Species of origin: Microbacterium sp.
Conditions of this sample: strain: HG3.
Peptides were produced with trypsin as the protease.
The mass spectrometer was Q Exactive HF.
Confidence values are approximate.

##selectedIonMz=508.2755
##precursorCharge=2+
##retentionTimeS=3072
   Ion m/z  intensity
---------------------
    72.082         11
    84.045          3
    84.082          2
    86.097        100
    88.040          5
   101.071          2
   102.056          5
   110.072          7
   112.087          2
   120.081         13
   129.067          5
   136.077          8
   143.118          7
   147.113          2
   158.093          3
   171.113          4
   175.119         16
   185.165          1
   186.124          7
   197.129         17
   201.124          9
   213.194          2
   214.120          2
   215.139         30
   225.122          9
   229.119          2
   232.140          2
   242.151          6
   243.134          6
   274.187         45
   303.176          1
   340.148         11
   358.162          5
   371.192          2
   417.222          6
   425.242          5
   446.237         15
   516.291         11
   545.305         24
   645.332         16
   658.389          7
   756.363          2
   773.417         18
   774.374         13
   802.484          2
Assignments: immonium V at 72.082 | immonium E-18 at 84.045 | immonium L/I at 86.097 | immonium D at 88.040 | a1 at 102.056 | immonium R-17 at 112.087 | y1-17 at 158.093 | y1 at 175.119 | internal ID-28 at 201.124 | a2 at 215.139 | b2-18 at 225.122 | internal ID at 229.119 | b2 at 243.134 | y2 at 274.187 | b3-18 at 340.148 | b3 at 358.162 | internal VGDV at 371.192 | y4 at 446.237 | y5 at 545.305 | y6 at 658.389 | y7 at 773.417
Leading candidate: EIDIVGDVR (confident, 99%)
Molecular formula: C43H74N12O16
Explained intensity: 69%
Observed mass: 1014.536 Da
Residues whose order the peaks leave open: E1-I2, G6-D7